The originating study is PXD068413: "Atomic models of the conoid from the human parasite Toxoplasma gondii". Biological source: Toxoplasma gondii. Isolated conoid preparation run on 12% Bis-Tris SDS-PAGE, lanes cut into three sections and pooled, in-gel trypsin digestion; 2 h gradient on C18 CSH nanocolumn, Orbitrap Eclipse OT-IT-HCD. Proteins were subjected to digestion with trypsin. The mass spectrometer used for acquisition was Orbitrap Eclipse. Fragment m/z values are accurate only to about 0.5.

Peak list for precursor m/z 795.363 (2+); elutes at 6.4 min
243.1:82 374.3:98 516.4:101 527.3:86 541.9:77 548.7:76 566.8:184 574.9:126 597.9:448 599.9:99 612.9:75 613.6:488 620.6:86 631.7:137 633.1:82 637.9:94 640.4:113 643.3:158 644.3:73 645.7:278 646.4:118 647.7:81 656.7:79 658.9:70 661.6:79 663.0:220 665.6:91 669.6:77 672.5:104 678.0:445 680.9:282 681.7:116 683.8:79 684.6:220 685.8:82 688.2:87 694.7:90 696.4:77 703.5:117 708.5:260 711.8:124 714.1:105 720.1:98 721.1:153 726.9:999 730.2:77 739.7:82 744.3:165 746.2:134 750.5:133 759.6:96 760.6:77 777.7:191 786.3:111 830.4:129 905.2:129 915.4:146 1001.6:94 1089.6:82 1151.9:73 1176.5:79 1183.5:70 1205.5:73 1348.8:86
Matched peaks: 527.3 [y4], 915.4 [y8], 1089.6 [y10], 1176.5 [y11], 243.1 [b2], 708.5 [b14++], 744.3 [b8-H2O], 786.3 [precursor-H2O++]
Call: IEGNSSSSETASHQR
Estimated probability: 99%
Molecular formula: C61H100N22O28 | Monoisotopic mass: 1588.7077 Da | Backbone bonds with an ion: 6 of 14 | Taxon: Toxoplasma gondii | Measured neutral mass: 1588.711 Da | Order taken from the database: I1-E2, G3-N4, S8-A11, S12-Q14